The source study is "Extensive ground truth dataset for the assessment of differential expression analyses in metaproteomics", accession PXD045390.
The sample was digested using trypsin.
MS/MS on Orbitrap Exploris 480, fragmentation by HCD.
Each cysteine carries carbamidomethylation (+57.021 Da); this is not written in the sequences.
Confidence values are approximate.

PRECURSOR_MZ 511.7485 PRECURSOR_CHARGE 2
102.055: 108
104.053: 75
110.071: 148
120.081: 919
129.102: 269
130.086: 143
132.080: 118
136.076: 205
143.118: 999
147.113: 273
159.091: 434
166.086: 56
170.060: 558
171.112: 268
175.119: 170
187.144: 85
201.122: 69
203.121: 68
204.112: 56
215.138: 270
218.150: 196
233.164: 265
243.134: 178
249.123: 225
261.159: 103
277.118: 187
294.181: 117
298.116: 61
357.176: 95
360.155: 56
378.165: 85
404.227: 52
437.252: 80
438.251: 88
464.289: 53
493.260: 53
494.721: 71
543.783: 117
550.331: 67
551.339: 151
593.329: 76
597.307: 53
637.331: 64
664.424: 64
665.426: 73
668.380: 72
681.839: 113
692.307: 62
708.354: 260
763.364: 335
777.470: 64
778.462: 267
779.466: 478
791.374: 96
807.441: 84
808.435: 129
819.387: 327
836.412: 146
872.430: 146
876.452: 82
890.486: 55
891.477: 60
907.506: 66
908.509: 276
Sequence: WQDEGLFK - confident, 99%
Monoisotopic mass: 1021.4869 Da; Explained intensity: 29%; Bond coverage: 6 of 7
Peak identities:
102.055  Imm-E
120.081  Imm-F
129.102  y1-H2O+
130.086  y1-NH3+
147.113  y1+
159.091  Imm-W
294.181  y2+
298.116  b2-NH3+
464.289  y4+
593.329  y5+
708.354  y6+
819.387  y7-NH3+
836.412  y7+